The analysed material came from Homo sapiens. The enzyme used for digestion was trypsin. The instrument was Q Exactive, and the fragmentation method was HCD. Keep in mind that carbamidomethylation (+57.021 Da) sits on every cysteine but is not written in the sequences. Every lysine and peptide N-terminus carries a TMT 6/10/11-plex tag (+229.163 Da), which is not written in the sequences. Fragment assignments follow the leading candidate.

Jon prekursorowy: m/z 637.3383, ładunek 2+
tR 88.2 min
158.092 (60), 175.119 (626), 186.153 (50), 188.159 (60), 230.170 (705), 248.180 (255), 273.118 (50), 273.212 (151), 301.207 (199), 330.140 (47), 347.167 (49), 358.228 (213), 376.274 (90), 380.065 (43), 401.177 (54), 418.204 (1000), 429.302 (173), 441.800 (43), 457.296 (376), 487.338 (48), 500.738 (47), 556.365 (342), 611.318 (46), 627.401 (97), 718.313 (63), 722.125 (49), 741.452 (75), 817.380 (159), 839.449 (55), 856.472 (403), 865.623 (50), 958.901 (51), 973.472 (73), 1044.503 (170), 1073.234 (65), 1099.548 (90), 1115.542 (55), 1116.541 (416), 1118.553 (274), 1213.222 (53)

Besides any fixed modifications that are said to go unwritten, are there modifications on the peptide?
Nope.

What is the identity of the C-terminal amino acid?
Arginine, R.

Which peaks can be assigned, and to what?
ion	m/z
y1	175.119
y3	347.167
y4	418.204
y7	718.313
y8	817.380
y10	973.472
b1	301.207
b2	358.228
b3	457.296
b4	556.365
b5	627.401
b6	741.452
b7	856.472
b10	1099.548
y1-17	158.092
y2-17	273.118
y3-17	330.140
y4-17	401.177
b7-17	839.449
a1	273.212
a3	429.302
intact tag	230.170

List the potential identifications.
AGVVANDAGDR (near certain, 99%)

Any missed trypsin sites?
No.

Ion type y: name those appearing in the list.
y1, y3, y4, y7, y8 and y10.

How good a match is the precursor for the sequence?
The m/z should be 637.3385 in theory, so the error is -0.4 ppm.

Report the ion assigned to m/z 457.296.
m/z 457.296 is labelled b3, which refers to the first 3 residues (AGV), charge 1+.